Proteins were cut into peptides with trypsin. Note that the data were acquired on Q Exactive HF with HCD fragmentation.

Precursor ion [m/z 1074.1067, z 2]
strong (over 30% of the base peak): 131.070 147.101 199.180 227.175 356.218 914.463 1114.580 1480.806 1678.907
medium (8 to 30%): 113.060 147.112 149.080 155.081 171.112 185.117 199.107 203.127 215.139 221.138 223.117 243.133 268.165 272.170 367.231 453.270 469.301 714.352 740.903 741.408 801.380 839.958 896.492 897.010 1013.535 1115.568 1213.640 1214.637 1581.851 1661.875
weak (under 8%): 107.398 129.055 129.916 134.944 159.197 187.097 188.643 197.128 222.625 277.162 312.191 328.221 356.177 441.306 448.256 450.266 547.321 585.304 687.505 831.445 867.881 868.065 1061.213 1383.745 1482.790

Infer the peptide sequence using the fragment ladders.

Taking the precursor at m/z 1074.1067 with its charge of 2+, we get a neutral mass of 2146.199 Da.

y series from the C-terminal end, starting value H2O + H+ (19.018):
y2 272.170: +253.152 = a gap that may be P + R (this step gives no order)
y? 585.304: +313.134 = a gap, not read here
y? 714.352: +129.048 = E
y? 801.380: +87.028 = S
y? 914.463: +113.083 = L/I
y? 1013.535: +99.072 = V
y? 1114.580: +101.045 = T
y? 1213.640: +99.060 = V
y? 1383.745: +170.105 = a gap that may be A + V, or G + L/I (this step gives no order)
y? 1480.806: +97.061 = P
y? 1581.851: +101.045 = T
y? 1678.907: +97.056 = P
Step from the last y ion to MH+: 468.30 = a gap, not read here

Beginning at a proton (1.007), read the b ions from the N-terminus:
b2 227.175: +226.168 = perhaps L/I + L/I
b3 356.218: +129.043 = E
b4 469.301: +113.083 = L/I

Sequence with mass gaps: (226.168 Da)ELPTP(170.105 Da)VTVLSE(313.134 Da)(253.152 Da). Mass does not tell L from I, so L stands for either.

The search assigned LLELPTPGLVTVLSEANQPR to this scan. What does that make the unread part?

LL weighs 226.168, for the gap of 226.168.
GL weighs 170.106, for the gap of 170.105.
ANQ weighs 313.139, for the gap of 313.134.
PR weighs 253.154, for the gap of 253.152.
The peptide's calculated mass is 2146.200 Da.

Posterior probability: 99%
Peak identities:
b(2)+	227.175
y(16)+	1678.907
b(3)+	356.218
y(14)+	1480.806
a(2)+	199.180
y(10)+	1114.580
y(8)+	914.463
y(14)++ iso1	741.408
y(14)++	740.903
y(7)+	801.380
int PGL	268.165
b(4)+	469.301
int LE	243.133
y(11)+ iso1	1214.637
y(16)++	839.958
y(11)+	1213.640
int PT	199.107
int PGLV	367.231
y(9)+	1013.535
int GL	171.112
y(6)+	714.352
y(2)+	272.170
int LE-CO	215.139
y(16)-NH3+	1661.875
int PG	155.081
y(17)++	896.492
int LELP	453.270
y(15)+	1581.851
a(3)+	328.221
y(5)+	585.304
int LPT	312.191
y(13)+	1383.745
a(4)+	441.306
y(16)-NH3++	831.445